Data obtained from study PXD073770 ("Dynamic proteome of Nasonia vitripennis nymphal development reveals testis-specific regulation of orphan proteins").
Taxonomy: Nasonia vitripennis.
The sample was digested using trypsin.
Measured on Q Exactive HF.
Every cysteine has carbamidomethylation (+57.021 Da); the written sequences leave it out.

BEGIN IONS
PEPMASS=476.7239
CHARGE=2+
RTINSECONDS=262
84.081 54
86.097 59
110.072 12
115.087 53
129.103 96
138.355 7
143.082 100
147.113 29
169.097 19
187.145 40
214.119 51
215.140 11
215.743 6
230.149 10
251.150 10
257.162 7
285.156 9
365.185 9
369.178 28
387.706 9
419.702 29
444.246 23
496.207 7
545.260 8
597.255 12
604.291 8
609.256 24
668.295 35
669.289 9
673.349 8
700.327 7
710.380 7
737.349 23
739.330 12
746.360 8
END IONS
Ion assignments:
* 147.113 = y1
* 496.207 = y4
* 597.255 = y5
* 668.295 = y6
* 739.330 = y7
* 143.082 = b2
* 214.119 = b3
* 285.156 = b4
* 129.103 = y1-H2O
* 604.291 = y6-CH4SO
* 115.087 = a2
* 257.162 = a4
* 84.081 = immonium K-NH3
Likeliest peptide: AAAAATDM(+15.99)SK (high)
Monoisotopic mass: 951.4331 Da
Precursor mass error: +0.1 ppm
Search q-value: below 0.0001
Observed mass: 951.433 Da